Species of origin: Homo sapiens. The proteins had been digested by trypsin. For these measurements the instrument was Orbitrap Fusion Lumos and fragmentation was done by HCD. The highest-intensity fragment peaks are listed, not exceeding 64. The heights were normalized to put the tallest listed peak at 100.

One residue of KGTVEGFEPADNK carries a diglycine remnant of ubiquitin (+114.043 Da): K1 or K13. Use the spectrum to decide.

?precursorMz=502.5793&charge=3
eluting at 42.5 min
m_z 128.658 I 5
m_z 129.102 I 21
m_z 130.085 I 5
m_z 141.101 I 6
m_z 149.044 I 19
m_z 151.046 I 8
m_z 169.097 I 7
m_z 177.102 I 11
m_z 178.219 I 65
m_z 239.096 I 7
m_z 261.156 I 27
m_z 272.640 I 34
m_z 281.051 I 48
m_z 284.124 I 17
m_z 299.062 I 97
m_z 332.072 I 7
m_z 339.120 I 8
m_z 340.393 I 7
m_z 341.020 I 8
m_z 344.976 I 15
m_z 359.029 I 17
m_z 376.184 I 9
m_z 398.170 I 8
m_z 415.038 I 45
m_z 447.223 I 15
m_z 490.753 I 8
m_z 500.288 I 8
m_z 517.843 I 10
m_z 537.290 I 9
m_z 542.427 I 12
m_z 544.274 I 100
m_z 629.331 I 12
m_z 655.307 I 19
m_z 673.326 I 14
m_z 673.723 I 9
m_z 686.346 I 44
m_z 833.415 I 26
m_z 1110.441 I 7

The modification lies on K1, hence K[GG]GTVEGFEPADNK. Ion evidence (y5^2 at 272.640, y5 at 544.274 and b6 at 686.346) fits K1, not K13.

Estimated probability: 0.99
Fragment annotation:
* 129.102 = y1-18
* 130.085 = y1-17
* 261.156 = y2
* 272.640 = y5^2
* 284.124 = int PAD
* 376.184 = y3
* 398.170 = int PADN
* 447.223 = y4
* 500.288 = b4
* 544.274 = y5
* 629.331 = b5
* 655.307 = y6-18
* 673.326 = y6
* 686.346 = b6
* 833.415 = b7